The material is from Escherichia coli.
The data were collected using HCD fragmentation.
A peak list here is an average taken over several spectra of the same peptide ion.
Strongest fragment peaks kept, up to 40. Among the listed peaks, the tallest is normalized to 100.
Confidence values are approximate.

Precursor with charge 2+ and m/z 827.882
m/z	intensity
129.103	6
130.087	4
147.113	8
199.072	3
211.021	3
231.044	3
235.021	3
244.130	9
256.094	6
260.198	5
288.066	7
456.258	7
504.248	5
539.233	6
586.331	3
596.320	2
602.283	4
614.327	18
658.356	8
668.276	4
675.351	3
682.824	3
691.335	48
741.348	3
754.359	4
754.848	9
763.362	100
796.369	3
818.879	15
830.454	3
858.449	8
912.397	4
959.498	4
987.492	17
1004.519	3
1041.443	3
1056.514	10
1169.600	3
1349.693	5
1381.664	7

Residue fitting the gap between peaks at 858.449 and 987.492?
The residue mass of glutamate (E) is 129.043, which matches the gap of 129.043.

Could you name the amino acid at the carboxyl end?
It is lysine (K).

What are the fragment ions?
y1-H2O = 129.103, y1-NH3 = 130.087, y1 = 147.113, y2 = 260.198, b4 = 456.258, a6 = 586.331, b6-H2O = 596.320, b6 = 614.327, y3 = 668.276, parent-H2O^2+ = 818.879, a8 = 830.454, b8 = 858.449, a9 = 959.498, b9 = 987.492, y6 = 1041.443

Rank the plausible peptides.
RAVEGTPFEC[Glutathione]LK
Confidence: secure